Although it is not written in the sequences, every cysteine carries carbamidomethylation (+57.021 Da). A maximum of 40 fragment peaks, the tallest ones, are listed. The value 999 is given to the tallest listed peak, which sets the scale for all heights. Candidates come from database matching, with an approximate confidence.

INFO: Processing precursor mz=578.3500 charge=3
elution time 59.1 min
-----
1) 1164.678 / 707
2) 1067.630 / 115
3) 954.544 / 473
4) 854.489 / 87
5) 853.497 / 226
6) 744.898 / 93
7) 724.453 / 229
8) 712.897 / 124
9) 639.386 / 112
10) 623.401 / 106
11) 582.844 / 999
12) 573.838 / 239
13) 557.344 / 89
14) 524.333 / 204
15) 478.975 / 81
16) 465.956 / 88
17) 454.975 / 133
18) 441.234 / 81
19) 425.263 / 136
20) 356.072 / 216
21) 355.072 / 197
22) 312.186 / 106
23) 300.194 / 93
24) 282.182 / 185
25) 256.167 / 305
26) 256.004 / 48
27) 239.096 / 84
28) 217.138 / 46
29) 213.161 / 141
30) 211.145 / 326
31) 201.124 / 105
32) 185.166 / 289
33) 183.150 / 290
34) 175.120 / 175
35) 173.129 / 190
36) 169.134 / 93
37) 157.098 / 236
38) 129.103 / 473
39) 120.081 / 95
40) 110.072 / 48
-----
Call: GVVISIPLTETVVLHR, probability 0.99
Monoisotopic mass: 1732.0247 Da | Error: +2.0 ppm | Cleavages seen: 12 of 15 | From protein: C-Jun-amino-terminal kinase-interacting protein 3 (MAPK8IP3, Q9UPT6) | Neutral mass: 1732.028 Da
Matched peaks: {"imm(H)": 110.072, "a2": 129.103, "b2": 157.098, "int IS-CO": 173.129, "y1": 175.120, "int IP-CO": 183.150, "int VI-CO": 185.166, "int IS": 201.124, "int IP": 211.145, "int VI": 213.161, "b3": 256.167, "int VIS-H2O": 282.182, "int VIS": 300.194, "y3": 425.263, "int PLTE": 441.234, "y4": 524.333, "y10-H2O++": 573.838, "y10++": 582.844, "y5": 623.401, "y11++": 639.386, "y6": 724.453, "y7": 853.497, "y8": 954.544, "y9": 1067.630, "y10": 1164.678}

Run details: Taxonomy: Homo sapiens. Fragmentation by HCD.